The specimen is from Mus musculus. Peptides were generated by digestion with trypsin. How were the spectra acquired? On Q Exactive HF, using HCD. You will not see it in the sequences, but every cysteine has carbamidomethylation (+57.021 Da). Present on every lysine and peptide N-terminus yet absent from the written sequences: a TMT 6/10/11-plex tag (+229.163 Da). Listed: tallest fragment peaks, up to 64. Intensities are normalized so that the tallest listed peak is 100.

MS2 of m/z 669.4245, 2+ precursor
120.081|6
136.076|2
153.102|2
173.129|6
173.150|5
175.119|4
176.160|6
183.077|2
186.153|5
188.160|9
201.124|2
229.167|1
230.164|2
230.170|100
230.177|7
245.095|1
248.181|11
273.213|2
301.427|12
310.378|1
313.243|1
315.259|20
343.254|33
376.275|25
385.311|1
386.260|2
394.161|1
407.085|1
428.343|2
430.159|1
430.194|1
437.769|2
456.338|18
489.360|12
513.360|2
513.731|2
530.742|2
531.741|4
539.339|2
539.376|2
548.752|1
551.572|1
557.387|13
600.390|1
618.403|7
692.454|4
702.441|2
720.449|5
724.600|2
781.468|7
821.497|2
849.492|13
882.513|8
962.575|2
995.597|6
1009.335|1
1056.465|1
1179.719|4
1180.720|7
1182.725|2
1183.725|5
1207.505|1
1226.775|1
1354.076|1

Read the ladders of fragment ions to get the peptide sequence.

The 2+ precursor at m/z 669.4245 corresponds to a neutral mass of 1336.834 Da.

Stepping through the y ions from the C-terminus, beginning from water plus a proton (19.018):
y1 376.275: +357.257 = K(+229.16)
y2 489.360: +113.085 = L/I
y3 618.403: +129.043 = E
y4 781.468: +163.065 = Y
y5 882.513: +101.045 = T
y6 995.597: +113.084 = L/I
From the final y ion to the whole peptide (MH+): 342.24 = L/I with the terminal +229.16

b series, read from the N-terminus, beginning at a proton (1.007):
b1 343.254: +342.247 = L/I with the terminal +229.16
b2 456.338: +113.084 = L/I
b3 557.387: +101.049 = T
b4 720.449: +163.062 = Y
b5 849.492: +129.043 = E
b6 962.575: +113.083 = L/I
Step from the last b ion to MH+ less water: 357.26 = K(+229.16)

The peptide assignment is LLTYELK, for which the calculated mass is 1336.837 Da. The mass differences alone cannot distinguish L from I.

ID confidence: 99%
Annotated peaks:
| m/z | ion |
|---|---|
| 376.275 | y1 |
| 489.360 | y2 |
| 618.403 | y3 |
| 781.468 | y4 |
| 882.513 | y5 |
| 995.597 | y6 |
| 343.254 | b1 |
| 456.338 | b2 |
| 557.387 | b3 |
| 720.449 | b4 |
| 849.492 | b5 |
| 962.575 | b6 |
| 600.390 | y3-H2O |
| 539.376 | b3-H2O |
| 702.441 | b4-H2O |
| 315.259 | a1 |
| 428.343 | a2 |
| 692.454 | a4 |
| 821.497 | a5 |
| 394.161 | internal TYE |
| 136.076 | Imm-Y |
| 230.170 | tag ion |